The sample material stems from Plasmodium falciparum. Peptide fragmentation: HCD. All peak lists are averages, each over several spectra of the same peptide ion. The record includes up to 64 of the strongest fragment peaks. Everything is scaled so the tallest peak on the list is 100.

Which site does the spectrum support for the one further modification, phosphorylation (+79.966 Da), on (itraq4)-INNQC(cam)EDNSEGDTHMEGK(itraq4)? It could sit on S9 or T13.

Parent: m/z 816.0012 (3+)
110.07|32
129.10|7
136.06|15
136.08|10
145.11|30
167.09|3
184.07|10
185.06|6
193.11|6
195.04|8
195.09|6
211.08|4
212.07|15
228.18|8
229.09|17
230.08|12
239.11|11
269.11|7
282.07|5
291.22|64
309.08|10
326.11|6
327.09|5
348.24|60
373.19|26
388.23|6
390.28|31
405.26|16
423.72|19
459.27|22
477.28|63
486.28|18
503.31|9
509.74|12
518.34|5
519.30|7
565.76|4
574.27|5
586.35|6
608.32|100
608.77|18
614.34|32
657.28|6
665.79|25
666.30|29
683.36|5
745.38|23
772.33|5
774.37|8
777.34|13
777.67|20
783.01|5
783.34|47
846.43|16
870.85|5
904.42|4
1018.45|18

The location is S9: (itraq4)-INNQC(cam)EDNS(ph)EGDTHMEGK(itraq4). A fit to y(6)(2+) at 423.72, y(8)(2+) at 509.74 and y(6) at 846.43 is obtained with S9 and not with T13.

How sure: confident, 99%
Assignments:
y(1): 291.22
y(2): 348.24
y(3): 477.28
y(4): 608.32
y(5): 745.38
y(5)(2+): 373.19
y(6): 846.43
y(6)(2+): 423.72
y(8)(2+): 509.74
y(9)(2+): 574.27
b(3): 486.28
b(4): 614.34
b(5): 774.37
b(7): 1018.45
y(3)-18: 459.27
y(10)-98(2+): 608.77
y(11)-98(2+): 665.79
b(14)-98(2+): 870.85
a(4): 586.35
prec-98(3+): 783.34
int(NN): 229.09
int(DN): 230.08
int(TH): 239.11
int(HM): 269.11
imm. H: 110.07
tag ion: 145.11
y(11)-98(2+) iso1: 666.30